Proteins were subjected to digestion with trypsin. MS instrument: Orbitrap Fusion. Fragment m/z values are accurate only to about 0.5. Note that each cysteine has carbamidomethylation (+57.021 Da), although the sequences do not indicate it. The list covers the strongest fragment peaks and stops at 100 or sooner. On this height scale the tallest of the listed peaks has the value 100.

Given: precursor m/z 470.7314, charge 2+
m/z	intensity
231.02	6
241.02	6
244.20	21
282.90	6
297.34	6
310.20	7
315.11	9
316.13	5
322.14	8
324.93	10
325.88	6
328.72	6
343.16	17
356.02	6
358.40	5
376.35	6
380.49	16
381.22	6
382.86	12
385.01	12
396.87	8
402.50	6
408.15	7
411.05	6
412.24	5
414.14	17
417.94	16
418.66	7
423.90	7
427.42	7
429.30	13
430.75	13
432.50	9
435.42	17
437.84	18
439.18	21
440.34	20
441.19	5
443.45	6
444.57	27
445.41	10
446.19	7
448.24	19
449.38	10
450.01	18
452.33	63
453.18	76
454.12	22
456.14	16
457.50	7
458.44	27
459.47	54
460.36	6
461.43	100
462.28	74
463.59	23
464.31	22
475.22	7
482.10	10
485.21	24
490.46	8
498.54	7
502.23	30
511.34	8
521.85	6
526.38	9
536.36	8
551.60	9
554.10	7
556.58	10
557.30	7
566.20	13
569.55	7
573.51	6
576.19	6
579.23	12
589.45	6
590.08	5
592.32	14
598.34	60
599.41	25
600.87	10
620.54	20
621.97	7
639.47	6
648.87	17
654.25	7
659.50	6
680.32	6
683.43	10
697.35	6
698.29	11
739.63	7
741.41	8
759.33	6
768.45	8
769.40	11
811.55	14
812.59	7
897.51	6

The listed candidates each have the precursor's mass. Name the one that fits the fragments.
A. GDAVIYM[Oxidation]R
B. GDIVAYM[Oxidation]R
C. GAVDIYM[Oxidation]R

The peptide is GDAVIYM[Oxidation]R (A). Tally of matched b and y ions: 9 for A, 6 for B and 6 for C.

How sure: 95%
Interpreted peaks:
- precursor-18^2, 461.43
- y4, 598.34
- y4 isotope, 599.41
- y3, 485.21
- b3, 244.20
- b4, 343.16
- b5, 456.14
- y6, 768.45
- y2, 322.14
- y5, 697.35
- y5-17, 680.32